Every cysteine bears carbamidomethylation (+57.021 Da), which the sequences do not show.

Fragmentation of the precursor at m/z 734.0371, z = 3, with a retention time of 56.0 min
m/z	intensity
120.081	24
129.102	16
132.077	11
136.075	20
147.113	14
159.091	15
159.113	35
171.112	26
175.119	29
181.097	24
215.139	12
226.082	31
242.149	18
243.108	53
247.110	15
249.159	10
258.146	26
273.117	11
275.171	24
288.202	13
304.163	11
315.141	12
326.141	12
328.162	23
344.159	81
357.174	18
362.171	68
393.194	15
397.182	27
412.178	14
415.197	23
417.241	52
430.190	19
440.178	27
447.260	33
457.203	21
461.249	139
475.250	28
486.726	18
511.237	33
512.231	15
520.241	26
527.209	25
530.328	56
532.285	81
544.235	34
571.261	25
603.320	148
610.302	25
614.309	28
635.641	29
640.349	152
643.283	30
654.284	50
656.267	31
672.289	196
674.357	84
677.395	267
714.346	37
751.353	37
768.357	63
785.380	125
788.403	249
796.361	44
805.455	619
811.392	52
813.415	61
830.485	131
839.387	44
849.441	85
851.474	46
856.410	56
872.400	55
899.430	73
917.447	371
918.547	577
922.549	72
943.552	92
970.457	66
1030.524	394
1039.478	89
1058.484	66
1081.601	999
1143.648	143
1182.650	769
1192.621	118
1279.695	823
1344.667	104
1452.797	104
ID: NQTAEQIANSLLENAAAWQK
Estimated confidence: 0.99
Other possibilities: none in contention
Chemical formula: C94H150N28O33
Calculated mass: 2199.0920 Da
Intensity explained: 31%
Protein match: Thioredoxin domain-containing protein (PPAR00522_LOCUS1046, A0A7S0UJQ5)
Measured neutral mass: 2199.089 Da
Order taken from the database: N1-Q2, S10-L11
Marked peaks: y_1-H2O 129.102; y_1 147.113; immonium W 159.091; b_2-NH3 226.082; b_2 243.108; y_2-NH3 258.146; internal ANS 273.117; y_2 275.171; b_3-H2O 326.141; internal NAAA 328.162; b_3 344.159; internal LEN 357.174; b_4-H2O 397.182; b_4 415.197; internal QTAE 430.190; y_3 461.249; b_5-NH3 527.209; y_4 532.285; b_5 544.235; y_5 603.320; b_6-H2O 654.284; b_6 672.289; y_6 674.357; b_7-NH3 768.357; b_7 785.380; y_7 788.403; b_8-NH3 839.387; b_8 856.410; y_8-H2O 899.430; y_8 917.447; b_9 970.457; y_9 1030.524; b_10-H2O 1039.478; y_12 1344.667
Looks chimeric with: SVPTYIQFILER [z=2] - y_1 175.119; y_2 304.163; y_3 417.241; y_4 530.328; y_5 677.395; y_6 805.455; y_8 1081.601; y_9 1182.650; y_10 1279.695

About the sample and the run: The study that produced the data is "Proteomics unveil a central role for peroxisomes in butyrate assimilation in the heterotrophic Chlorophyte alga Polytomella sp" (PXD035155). The sample was sourced from Polytomella sp. SAG 198.80. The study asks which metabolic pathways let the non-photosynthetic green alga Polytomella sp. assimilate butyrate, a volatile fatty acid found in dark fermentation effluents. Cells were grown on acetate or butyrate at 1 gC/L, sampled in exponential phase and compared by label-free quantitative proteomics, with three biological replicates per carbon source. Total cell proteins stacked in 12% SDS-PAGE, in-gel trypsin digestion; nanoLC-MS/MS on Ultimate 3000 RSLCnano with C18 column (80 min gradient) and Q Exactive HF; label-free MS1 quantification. Sample details: strain: SAG 198.80; material: cells; medium: HBP medium with butyrate (1 gC/L); time: exponential growth phase. The protease used was trypsin. Spectra were acquired on Q Exactive HF.